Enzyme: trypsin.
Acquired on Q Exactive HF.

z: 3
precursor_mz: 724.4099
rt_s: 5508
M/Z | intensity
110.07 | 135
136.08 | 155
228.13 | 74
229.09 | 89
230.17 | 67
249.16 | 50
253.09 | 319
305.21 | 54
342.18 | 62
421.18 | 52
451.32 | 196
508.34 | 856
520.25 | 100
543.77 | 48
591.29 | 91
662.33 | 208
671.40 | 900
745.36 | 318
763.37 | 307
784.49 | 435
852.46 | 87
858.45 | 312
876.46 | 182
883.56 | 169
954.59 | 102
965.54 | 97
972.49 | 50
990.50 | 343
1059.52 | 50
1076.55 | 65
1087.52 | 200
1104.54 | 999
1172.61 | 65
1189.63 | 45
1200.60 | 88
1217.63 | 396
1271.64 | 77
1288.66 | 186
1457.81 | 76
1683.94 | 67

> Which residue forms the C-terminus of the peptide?
Lysine (K).

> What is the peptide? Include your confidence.
  DHPAVAATLNNLAVLYGK[TMTpro] 99%

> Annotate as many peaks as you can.
451.32: y1, 508.34: y2, 671.40: y3, 784.49: y4, 883.56: y5, 954.59: y6, 253.09: b2, 421.18: b4, 520.25: b5, 591.29: b6, 662.33: b7, 763.37: b8, 876.46: b9, 990.50: b10, 1104.54: b11, 1217.63: b12, 1288.66: b13, 745.36: b8-H2O, 858.45: b9-H2O, 972.49: b10-H2O, 1087.52: b11-NH3, 543.77: b11-H2O++, 1200.60: b12-NH3, 1271.64: b13-NH3, 1076.55: a11, 1189.63: a12, 228.13: LN internal, 229.09: NN internal, 342.18: LNN internal, 110.07: imm. H, 136.08: imm. Y, 305.21: whole tag

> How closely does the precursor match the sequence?
We calculate m/z 724.4096, so the error is +0.4 ppm.